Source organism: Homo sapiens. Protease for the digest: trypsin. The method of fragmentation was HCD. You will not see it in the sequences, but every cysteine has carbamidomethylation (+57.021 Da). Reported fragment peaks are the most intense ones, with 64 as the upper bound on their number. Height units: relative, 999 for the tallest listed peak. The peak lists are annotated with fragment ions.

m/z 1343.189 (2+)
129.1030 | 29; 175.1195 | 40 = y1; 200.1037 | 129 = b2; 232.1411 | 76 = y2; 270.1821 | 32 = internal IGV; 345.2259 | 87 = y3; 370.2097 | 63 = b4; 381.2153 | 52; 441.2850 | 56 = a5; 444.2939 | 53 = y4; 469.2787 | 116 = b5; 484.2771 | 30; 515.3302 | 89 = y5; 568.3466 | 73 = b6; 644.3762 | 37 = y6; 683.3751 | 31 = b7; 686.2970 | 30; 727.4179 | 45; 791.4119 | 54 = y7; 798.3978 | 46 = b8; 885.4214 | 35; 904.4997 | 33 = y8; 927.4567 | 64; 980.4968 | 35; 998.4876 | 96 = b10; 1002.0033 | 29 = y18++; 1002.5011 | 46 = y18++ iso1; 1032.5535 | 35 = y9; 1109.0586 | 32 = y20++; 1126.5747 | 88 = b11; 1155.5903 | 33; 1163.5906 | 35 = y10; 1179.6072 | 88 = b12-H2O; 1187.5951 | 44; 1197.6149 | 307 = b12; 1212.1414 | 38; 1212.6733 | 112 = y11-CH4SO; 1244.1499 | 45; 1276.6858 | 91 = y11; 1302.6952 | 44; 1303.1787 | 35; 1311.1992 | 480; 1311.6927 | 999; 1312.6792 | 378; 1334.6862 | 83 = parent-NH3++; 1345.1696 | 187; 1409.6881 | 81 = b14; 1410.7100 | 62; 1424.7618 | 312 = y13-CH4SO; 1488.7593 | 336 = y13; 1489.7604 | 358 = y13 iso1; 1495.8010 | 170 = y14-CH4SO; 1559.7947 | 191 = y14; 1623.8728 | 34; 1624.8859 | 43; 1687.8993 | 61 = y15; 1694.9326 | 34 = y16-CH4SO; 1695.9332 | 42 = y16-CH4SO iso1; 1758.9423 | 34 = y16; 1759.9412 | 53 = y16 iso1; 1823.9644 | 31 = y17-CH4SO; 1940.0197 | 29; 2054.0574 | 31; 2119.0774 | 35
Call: AQIGVVDDEAKAPDLMQIM[Oxidation]EAVLGR - firm, 99%
Modifications: oxidation on M19; Cleavages seen: 21 of 24; From protein: Villin-like protein (VILL, O15195); Neutral mass: 2684.363 Da